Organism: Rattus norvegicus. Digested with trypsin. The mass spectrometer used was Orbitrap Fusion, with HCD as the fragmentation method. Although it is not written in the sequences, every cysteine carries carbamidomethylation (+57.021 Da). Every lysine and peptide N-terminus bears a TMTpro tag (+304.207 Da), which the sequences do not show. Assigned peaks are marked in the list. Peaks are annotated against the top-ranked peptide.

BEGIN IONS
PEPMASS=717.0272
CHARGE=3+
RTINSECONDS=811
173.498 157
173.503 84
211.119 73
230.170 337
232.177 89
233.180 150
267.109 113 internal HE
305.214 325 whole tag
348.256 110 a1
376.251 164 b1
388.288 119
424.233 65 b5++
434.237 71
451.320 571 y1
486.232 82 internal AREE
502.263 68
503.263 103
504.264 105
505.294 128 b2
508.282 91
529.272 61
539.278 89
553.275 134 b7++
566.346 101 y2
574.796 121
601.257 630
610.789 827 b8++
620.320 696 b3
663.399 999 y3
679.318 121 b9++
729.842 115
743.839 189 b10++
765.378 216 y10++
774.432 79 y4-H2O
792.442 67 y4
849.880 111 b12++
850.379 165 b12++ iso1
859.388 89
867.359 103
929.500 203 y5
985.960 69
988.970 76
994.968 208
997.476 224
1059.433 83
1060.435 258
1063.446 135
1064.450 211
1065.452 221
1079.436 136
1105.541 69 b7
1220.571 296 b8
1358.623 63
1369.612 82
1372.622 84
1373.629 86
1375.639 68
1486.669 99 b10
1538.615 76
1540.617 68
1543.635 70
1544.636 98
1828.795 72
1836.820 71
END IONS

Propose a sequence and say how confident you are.
AEDAREEDHEPDK
Assignment confidence: 0.99

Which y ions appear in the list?
y1, y2, y3, y4, y5 and y10.

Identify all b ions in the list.
b1, b2, b3, b5, b7, b8, b9, b10 and b12.

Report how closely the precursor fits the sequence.
A theoretical m/z of 717.0266 puts the error at +0.8 ppm.